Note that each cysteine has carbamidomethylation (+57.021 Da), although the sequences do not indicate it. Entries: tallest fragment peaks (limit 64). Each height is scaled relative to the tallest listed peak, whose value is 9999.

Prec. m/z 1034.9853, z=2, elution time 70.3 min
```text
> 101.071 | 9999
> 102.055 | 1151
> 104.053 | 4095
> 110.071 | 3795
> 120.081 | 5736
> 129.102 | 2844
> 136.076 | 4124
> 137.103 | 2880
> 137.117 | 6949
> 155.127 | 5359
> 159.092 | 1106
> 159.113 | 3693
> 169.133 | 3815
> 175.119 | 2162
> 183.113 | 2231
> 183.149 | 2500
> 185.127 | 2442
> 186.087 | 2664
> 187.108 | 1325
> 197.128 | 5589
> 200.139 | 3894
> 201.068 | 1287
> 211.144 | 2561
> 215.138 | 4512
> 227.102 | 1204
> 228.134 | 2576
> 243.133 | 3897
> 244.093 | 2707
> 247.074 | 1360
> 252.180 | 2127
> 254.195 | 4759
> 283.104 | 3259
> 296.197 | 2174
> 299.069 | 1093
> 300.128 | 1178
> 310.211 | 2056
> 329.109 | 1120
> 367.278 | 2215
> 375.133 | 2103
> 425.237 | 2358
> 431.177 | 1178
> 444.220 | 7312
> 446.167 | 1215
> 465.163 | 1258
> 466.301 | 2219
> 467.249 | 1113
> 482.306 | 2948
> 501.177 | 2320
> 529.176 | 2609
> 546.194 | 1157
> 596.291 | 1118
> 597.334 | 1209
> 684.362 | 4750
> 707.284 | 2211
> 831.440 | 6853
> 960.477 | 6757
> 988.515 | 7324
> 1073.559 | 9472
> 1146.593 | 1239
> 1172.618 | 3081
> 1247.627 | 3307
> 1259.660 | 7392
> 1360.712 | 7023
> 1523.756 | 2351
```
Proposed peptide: MDQGNYTSVLEFSDDIVK[Label:13C(6)15N(2)]
ID confidence: confident, 99%
Also possible: none close
Theoretical neutral mass: 2067.9550 Da | Precursor error: +0.5 ppm | Cleavages seen: 15 of 17 | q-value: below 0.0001 | Protein: Histone-lysine N-methyltransferase 2A (KMT2A, Q03164) | Precursor neutral mass: 2067.956 Da | Order not fixed by the main ion series: M1-D2, G4-N5
Fragment annotation: imm Q at 101.071 | imm E at 102.055 | imm M at 104.053 | imm F at 120.081 | imm Y at 136.076 | y1-H2O at 137.117 | y1 at 155.127 | int. SV-CO at 159.113 | int. QG at 186.087 | int. SV at 187.108 | int. LE-CO at 215.138 | int. LE at 243.133 | int. DQ at 244.093 | b2 at 247.074 | y2 at 254.195 | int. QGN at 300.128 | y3 at 367.278 | b3 at 375.133 | int. SDDI at 431.177 | int. FSDD at 465.163 | y4 at 482.306 | b5-NH3 at 529.176 | b5 at 546.194 | y5 at 597.334 | y6 at 684.362 | y7 at 831.440 | y8 at 960.477 | y9 at 1073.559 | y10 at 1172.618 | y11 at 1259.660 | y12 at 1360.712 | y13 at 1523.756

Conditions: Species of origin: Homo sapiens. The sample: strain: HEK293T; material: nuclear extract pull-down; extract: mononucleosome pull-down, in-gel digest; bait: H2AK119ub1 mononucleosome and unmodified H2A mononucleosome mixed. The protein sample was treated with trypsin for digestion. Fragmentation: HCD; instrument: Q Exactive.